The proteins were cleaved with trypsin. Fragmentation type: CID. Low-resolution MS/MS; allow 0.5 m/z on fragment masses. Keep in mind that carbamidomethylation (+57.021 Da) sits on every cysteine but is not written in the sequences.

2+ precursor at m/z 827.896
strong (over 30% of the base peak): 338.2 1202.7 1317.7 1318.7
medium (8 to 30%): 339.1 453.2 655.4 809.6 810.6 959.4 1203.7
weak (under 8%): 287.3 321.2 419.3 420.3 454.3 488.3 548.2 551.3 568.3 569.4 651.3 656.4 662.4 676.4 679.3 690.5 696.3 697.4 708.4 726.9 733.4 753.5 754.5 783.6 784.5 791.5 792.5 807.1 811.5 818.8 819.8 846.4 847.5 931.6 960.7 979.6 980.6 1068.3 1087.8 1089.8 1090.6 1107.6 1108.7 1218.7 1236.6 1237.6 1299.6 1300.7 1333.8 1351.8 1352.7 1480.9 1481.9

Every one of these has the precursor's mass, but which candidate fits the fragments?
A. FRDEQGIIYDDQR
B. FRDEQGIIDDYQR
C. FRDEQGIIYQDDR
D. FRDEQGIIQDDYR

Choice D, FRDEQGIIQDDYR.

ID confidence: 0.99
Assigned peaks: 1317.7 = b11 | 338.2 = y2 | 1318.7 = b11 M+1 | 1202.7 = b10 | 809.6 = y6 | 810.6 = y6 M+1 | 453.2 = y3 | 1203.7 = b10 M+1 | 959.4 = b8 | 1236.6 = y10 | 548.2 = b4 | 979.6 = y8 | 1107.6 = y9 | 419.3 = b3 | 696.3 = y5 | 1237.6 = y10 M+1 | 754.5 = y12^2 | 321.2 = y2-NH3 | 846.4 = b7 | 568.3 = y4 | 1351.8 = y11 | 1108.7 = y9 M+1 | 1090.6 = y9-NH3 | 1300.7 = b11-NH3 | 847.5 = b7 M+1 | 679.3 = y5-NH3 | 980.6 = y8 M+1 | 792.5 = y6-NH3 | 1218.7 = y10-H2O | 676.4 = b5 | 287.3 = b2-NH3 | 454.3 = y3 M+1 | 1299.6 = b11-H2O | 733.4 = b6 | 420.3 = b3 M+1 | 1352.7 = y11 M+1 | 697.4 = y5 M+1